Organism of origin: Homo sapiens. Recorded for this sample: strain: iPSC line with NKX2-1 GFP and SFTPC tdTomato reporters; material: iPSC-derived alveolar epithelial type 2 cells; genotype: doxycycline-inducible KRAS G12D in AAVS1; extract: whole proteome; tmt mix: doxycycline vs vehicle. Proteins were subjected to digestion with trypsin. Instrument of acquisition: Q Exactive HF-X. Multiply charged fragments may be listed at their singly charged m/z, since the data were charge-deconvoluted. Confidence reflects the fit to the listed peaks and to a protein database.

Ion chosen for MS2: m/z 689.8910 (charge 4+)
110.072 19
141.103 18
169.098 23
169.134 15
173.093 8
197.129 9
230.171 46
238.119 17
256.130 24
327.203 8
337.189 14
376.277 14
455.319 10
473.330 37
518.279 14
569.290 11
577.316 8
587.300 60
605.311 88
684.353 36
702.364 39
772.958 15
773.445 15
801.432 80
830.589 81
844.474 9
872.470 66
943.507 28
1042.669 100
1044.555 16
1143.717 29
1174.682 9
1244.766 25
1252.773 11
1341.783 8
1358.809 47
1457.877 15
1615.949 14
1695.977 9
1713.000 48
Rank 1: [TMT6plex]-NSSSPVAATPASVNTTPDK[TMT6plex]PK[TMT6plex]
Confidence: 99%
Other contenders: n/a
Calculated monoisotopic mass: 2755.5325 Da | Precursor error: +0.9 ppm | Cleavages seen: 17 of 20 | Protein: Transcription factor HES-1 (HES1, Q14469) | Precursor neutral mass: 2755.535 Da
Fragment annotation: int. PA-CO at 141.103; int. PA at 169.098; int. PV-CO at 169.134; int. AT at 173.093; int. PV at 197.129; whole tag at 230.171; int. PAS-H2O at 238.119; int. PAS at 256.130; y1 at 376.277; y2-H2O at 455.319; y2 at 473.330; b3 at 518.279; a4 at 577.316; b4-H2O at 587.300; b4 at 605.311; b5-H2O at 684.353; b5 at 702.364; y10++ at 772.958; b6 at 801.432; y3 at 830.589; a7 at 844.474; b7 at 872.470; b8 at 943.507; y5 at 1042.669; b9 at 1044.555; y6 at 1143.717; y7 at 1244.766; y8-NH3 at 1341.783; y8 at 1358.809; y9 at 1457.877; y11 at 1615.949; y12-NH3 at 1695.977; y12 at 1713.000